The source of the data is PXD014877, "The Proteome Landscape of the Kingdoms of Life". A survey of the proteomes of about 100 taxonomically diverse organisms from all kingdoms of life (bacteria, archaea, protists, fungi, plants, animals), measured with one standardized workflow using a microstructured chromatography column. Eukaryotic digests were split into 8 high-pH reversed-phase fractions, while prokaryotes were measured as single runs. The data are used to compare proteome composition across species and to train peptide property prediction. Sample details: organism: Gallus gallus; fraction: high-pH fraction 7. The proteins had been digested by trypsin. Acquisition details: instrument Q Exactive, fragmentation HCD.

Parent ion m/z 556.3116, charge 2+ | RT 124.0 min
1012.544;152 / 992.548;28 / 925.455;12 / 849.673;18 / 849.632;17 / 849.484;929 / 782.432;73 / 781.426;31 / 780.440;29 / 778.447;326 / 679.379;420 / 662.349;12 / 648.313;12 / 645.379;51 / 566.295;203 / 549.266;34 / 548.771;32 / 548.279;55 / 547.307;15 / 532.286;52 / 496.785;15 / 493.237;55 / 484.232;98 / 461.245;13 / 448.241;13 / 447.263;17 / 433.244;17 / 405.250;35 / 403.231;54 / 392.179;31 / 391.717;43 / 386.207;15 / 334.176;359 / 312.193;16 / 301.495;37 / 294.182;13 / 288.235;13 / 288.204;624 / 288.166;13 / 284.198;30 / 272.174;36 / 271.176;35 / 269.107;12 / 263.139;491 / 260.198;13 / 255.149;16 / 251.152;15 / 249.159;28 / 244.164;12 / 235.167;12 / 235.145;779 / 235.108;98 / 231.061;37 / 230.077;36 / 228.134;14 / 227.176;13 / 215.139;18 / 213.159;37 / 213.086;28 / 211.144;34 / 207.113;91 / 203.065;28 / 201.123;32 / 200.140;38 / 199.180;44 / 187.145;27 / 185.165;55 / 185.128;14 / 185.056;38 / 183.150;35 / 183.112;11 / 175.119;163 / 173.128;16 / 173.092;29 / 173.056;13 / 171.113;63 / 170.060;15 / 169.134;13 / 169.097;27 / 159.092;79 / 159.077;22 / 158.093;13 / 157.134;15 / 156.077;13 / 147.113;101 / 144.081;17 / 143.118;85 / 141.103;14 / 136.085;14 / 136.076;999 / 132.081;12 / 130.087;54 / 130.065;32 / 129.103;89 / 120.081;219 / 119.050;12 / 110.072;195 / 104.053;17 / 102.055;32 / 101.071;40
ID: VYAVIYDLR
How sure: 99%
Runners-up: none
PTMs: none
Elemental formula: C53H82N12O14
Precursor error: +1.2 ppm
Bond coverage: 8 of 8
Measured neutral mass: 1110.609 Da
Order not shown by the fragments: none
Assignments:
| m/z | ion |
|---|---|
| 136.076 | imm Y |
| 849.484 | y7+ |
| 235.145 | a2+ |
| 288.204 | y2+ |
| 263.139 | b2+ |
| 679.379 | y5+ |
| 334.176 | b3+ |
| 778.447 | y6+ |
| 566.295 | y4+ |
| 175.119 | y1+ |
| 1012.544 | y8+ |
| 235.108 | YA internal |
| 207.113 | YA-CO internal |
| 143.118 | AV-CO internal |
| 171.113 | AV internal |
| 548.279 | y4-H2O+ |
| 185.165 | VI-CO internal |
| 403.231 | y3+ |
| 213.159 | VI internal |
| 271.176 | y2-NH3+ |
| 405.250 | a4+ |
| 549.266 | y4-NH3+ |
| 284.198 | AVI internal |
| 433.244 | b4+ |
| 447.263 | YAVI internal |
| 386.207 | y3-NH3+ |
| 547.307 | prec-H2O++ |
| 158.093 | y1-NH3+ |
| 662.349 | y5-NH3+ |